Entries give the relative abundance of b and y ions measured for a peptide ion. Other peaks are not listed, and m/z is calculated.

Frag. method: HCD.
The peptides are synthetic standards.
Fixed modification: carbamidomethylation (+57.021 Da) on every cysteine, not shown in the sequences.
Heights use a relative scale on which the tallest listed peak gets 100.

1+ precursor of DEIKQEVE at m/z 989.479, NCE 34
148.060 = 7 = y1
245.077 = 100 = b2
247.129 = 8 = y2
358.161 = 32 = b3
376.171 = 1 = y3
504.230 = 7 = y4
614.314 = 50 = b5
632.325 = 36 = y5
743.357 = 36 = b6
745.409 = 7 = y6
842.425 = 11 = b7
874.452 = 1 = y7

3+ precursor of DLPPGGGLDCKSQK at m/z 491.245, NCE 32
147.113 = 15 = y1
229.118 = 4 = b2
275.171 = 3 = y2
325.668 = 10 = y5^2+
326.171 = 18 = b3
362.203 = 11 = y3
383.182 = 5 = y6^2+
439.724 = 2 = y7^2+
480.245 = 4 = b5
490.298 = 4 = y4
496.745 = 6 = y9^2+
525.256 = 14 = y10^2+
537.267 = 2 = b6
573.782 = 100 = y11^2+
594.288 = 8 = b7
622.309 = 3 = y12^2+
650.329 = 14 = y5
765.356 = 14 = y6
822.399 = 2 = b9
992.483 = 4 = y9
1049.504 = 12 = y10
1146.557 = 5 = y11

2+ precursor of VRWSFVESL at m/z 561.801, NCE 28
132.102 = 40 = y1
219.134 = 71 = y2
348.177 = 7 = y3
452.737 = 7 = b7^2+
676.357 = 37 = b5
775.425 = 56 = b6
904.468 = 100 = b7
991.500 = 29 = b8

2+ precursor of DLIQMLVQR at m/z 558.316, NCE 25
175.119 = 9 = y1
229.118 = 72 = b2
258.169 = 1 = y4^2+
303.178 = 18 = y2
323.689 = 1 = y5^2+
342.202 = 29 = b3
387.718 = 12 = y6^2+
402.246 = 29 = y3
444.260 = 39 = y7^2+
470.261 = 11 = b4
500.802 = 1 = y8^2+
515.330 = 32 = y4
601.301 = 10 = b5
646.370 = 67 = y5
714.385 = 6 = b6
774.429 = 100 = y6
813.454 = 2 = b7
887.513 = 22 = y7
941.512 = 1 = b8

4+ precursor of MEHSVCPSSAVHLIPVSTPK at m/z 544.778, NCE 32
147.113 = 6 = y1
243.094 = 2 = b4^2+
244.166 = 54 = y2
261.090 = 2 = b2
292.628 = 5 = b5^2+
314.687 = 16 = y6^2+
345.213 = 7 = y3
371.229 = 1 = y7^2+
372.644 = 12 = b6^2+
398.149 = 19 = b3
421.170 = 2 = b7^2+
432.245 = 10 = y4
441.525 = 2 = b12^3+
464.686 = 2 = b8^2+
478.277 = 14 = y14^3+
479.220 = 1 = b13^3+
485.181 = 24 = b4
496.300 = 23 = y9^2+
531.314 = 4 = y5
531.620 = 3 = y15^3+
543.721 = 1 = b10^2+
545.835 = 6 = y10^2+
581.353 = 6 = y11^2+
584.250 = 33 = b5
624.869 = 27 = y12^2+
628.366 = 99 = y6
639.340 = 2 = y18^3+
661.784 = 9 = b12^2+
668.385 = 27 = y13^2+
682.354 = 2 = y19^3+
716.912 = 100 = y14^2+
718.326 = 5 = b13^2+
741.451 = 26 = y7
744.280 = 26 = b6
774.869 = 2 = b14^2+
796.927 = 5 = y15^2+
854.535 = 21 = y8
889.977 = 2 = y17^2+
991.594 = 21 = y9
1090.662 = 4 = y10
1185.503 = 2 = b11
1248.731 = 1 = y12

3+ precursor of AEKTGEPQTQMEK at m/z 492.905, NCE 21
147.113 = 5 = y1
201.087 = 15 = b2
244.129 = 1 = b5^2+
268.131 = 1 = y4^2+
276.155 = 2 = y2
308.650 = 9 = b6^2+
318.655 = 6 = y5^2+
329.182 = 2 = b3
357.177 = 8 = b7^2+
407.196 = 10 = y3
421.206 = 19 = b8^2+
430.230 = 2 = b4
431.210 = 100 = y7^2+
471.730 = 6 = b9^2+
535.254 = 11 = y4
535.759 = 2 = b10^2+
574.766 = 4 = y10^2+
616.294 = 57 = b6
636.302 = 54 = y5
638.814 = 29 = y11^2+
665.801 = 3 = b12^2+
703.335 = 9 = y12^2+
713.346 = 3 = b7
764.361 = 8 = y6
841.405 = 4 = b8
861.413 = 11 = y7

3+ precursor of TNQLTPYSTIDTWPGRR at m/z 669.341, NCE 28
175.119 = 3 = y1
216.098 = 16 = b2
344.156 = 18 = b3
386.714 = 4 = y6^2+
457.241 = 6 = b4
485.294 = 2 = y4
551.294 = 1 = y9^2+
558.288 = 3 = b5
594.810 = 3 = y10^2+
676.341 = 4 = y11^2+
724.868 = 100 = y12^2+
772.421 = 10 = y6
775.392 = 78 = y13^2+
831.934 = 51 = y14^2+
887.448 = 17 = y7
895.963 = 36 = y15^2+
952.984 = 1 = y16^2+

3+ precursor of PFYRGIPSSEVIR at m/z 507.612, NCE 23
175.119 = 11 = y1
245.128 = 9 = b2
282.650 = 2 = b4^2+
288.203 = 5 = y2
302.177 = 5 = y5^2+
367.703 = 54 = b6^2+
387.271 = 12 = y3
394.219 = 100 = y7^2+
416.229 = 19 = b7^2+
459.745 = 20 = b8^2+
503.261 = 7 = b9^2+
516.314 = 16 = y4
557.322 = 9 = y10^2+
567.783 = 8 = b10^2+
603.346 = 25 = y5
617.317 = 4 = b11^2+
638.854 = 66 = y11^2+
690.378 = 17 = y6
712.388 = 61 = y12^2+
734.398 = 50 = b6
787.431 = 31 = y7
918.483 = 4 = b8

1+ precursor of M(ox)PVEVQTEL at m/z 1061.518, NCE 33
245.095 = 46 = b2
344.164 = 79 = b3
362.192 = 4 = y3
473.206 = 100 = b4
572.275 = 39 = b5
700.333 = 10 = b6
801.381 = 3 = b7

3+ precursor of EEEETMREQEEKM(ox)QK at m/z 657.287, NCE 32
147.113 = 10 = y1
259.092 = 53 = b2
275.171 = 9 = y2
275.655 = 3 = y4^2+
340.176 = 6 = y5^2+
388.135 = 5 = b3
404.697 = 2 = y6^2+
422.207 = 18 = y3
468.726 = 5 = y7^2+
533.248 = 2 = y8^2+
550.302 = 11 = y4
611.298 = 24 = y9^2+
676.818 = 41 = y10^2+
679.344 = 14 = y5
727.342 = 90 = y11^2+
791.864 = 66 = y12^2+
808.387 = 13 = y6
856.385 = 100 = y13^2+
905.367 = 3 = b7
920.906 = 12 = y14^2+
936.445 = 2 = y7
1034.410 = 3 = b8
1065.488 = 2 = y8
1162.468 = 6 = b9
1291.511 = 4 = b10
1420.553 = 2 = b11

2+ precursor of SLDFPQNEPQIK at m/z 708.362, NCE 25
147.113 = 6 = y1
201.123 = 16 = b2
260.197 = 3 = y2
316.150 = 65 = b3
388.255 = 1 = y3
428.730 = 1 = y7^2+
463.219 = 13 = b4
477.256 = 63 = y8^2+
485.308 = 23 = y4
550.790 = 26 = y9^2+
560.271 = 2 = b5
608.304 = 3 = y10^2+
614.351 = 5 = y5
664.846 = 1 = y11^2+
688.330 = 1 = b6
728.394 = 8 = y6
802.373 = 1 = b7
856.452 = 5 = y7
931.416 = 4 = b8
953.505 = 100 = y8
1100.573 = 8 = y9
1156.527 = 1 = b10
1215.600 = 14 = y10
1269.611 = 2 = b11

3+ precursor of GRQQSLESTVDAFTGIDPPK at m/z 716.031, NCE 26
147.113 = 3 = y1
171.113 = 3 = y3^2+
244.166 = 8 = y2
341.218 = 100 = y3
400.206 = 16 = b7^2+
443.723 = 2 = b8^2+
456.245 = 8 = y4
470.247 = 8 = b4
494.246 = 5 = b9^2+
543.781 = 6 = b10^2+
557.279 = 3 = b5
569.329 = 2 = y5
580.303 = 2 = y11^2+
601.294 = 15 = b11^2+
626.351 = 39 = y6
636.813 = 14 = b12^2+
670.363 = 11 = b6
710.347 = 18 = b13^2+
727.398 = 48 = y7
760.871 = 10 = b14^2+
789.381 = 3 = b15^2+
799.406 = 26 = b7
874.467 = 38 = y8
886.438 = 9 = b8
903.437 = 3 = b17^2+
945.504 = 25 = y9
987.485 = 35 = b9
1060.531 = 82 = y10
1086.554 = 8 = b10
1159.599 = 15 = y11
1201.581 = 3 = b11
1272.618 = 6 = b12